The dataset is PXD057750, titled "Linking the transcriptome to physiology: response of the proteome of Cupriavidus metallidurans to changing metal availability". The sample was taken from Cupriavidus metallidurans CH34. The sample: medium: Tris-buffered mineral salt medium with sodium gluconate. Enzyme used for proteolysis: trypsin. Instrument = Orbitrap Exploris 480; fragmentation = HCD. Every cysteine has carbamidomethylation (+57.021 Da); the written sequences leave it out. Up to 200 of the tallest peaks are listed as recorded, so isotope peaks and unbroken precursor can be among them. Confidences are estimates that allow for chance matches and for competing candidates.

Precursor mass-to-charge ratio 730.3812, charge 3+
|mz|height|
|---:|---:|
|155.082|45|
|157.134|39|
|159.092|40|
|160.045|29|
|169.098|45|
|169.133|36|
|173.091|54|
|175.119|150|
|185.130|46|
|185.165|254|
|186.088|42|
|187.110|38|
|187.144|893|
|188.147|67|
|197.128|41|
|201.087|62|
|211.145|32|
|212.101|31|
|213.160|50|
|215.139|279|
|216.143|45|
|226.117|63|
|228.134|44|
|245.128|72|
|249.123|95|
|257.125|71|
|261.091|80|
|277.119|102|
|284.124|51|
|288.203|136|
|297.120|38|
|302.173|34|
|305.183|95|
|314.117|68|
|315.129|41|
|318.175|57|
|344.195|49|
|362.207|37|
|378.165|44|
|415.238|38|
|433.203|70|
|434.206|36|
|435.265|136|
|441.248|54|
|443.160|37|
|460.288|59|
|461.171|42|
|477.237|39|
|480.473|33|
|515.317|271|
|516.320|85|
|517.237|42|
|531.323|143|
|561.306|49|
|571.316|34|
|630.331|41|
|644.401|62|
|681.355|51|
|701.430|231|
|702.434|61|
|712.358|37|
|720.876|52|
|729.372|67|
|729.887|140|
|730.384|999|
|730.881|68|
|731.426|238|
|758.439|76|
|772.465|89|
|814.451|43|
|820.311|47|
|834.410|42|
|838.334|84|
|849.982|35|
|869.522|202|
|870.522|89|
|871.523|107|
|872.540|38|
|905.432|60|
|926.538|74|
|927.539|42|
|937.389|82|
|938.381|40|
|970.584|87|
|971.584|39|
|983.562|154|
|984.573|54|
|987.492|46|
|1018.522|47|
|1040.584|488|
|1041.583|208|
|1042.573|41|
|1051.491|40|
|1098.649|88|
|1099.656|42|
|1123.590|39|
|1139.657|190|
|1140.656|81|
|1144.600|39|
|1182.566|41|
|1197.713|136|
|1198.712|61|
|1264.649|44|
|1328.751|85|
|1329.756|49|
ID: EAMEYDVVIVGGGPAGLATAIR (99%)
PTMs: none; Calculated monoisotopic mass: 2188.1198 Da; Share of listed intensity explained: 43%; Backbone bonds with an ion: 16 of 21; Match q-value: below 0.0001; Source protein: Electron transfer flavoprotein-ubiquinone oxidoreductase (etfD, Q1LP94); Taxon: Cupriavidus metallidurans; Precursor neutral mass: 2188.122 Da
Ion assignments: y1 = 175.119, y2 = 288.203, y4 = 460.288, y5 = 531.323, y6 = 644.401, y7 = 701.430, y8 = 772.465, y9 = 869.522, y9(2+) = 435.265, y10 = 926.538, y11 = 983.562, y12 = 1040.584, y13 = 1139.657, b2 = 201.087, b4 = 461.171, b7 = 838.334, b8 = 937.389, b3-H2O = 314.117, b4-H2O = 443.160, b7-H2O = 820.311, a2 = 173.091, parent(3+) = 730.384, internal GGP = 212.101, internal GPA = 226.117, internal YDV = 378.165, internal YDVV = 477.237, y7+i = 702.434, y9+i = 870.522, y10+i = 927.539, y11+i = 984.573, y12+i = 1041.583, y13+i = 1140.656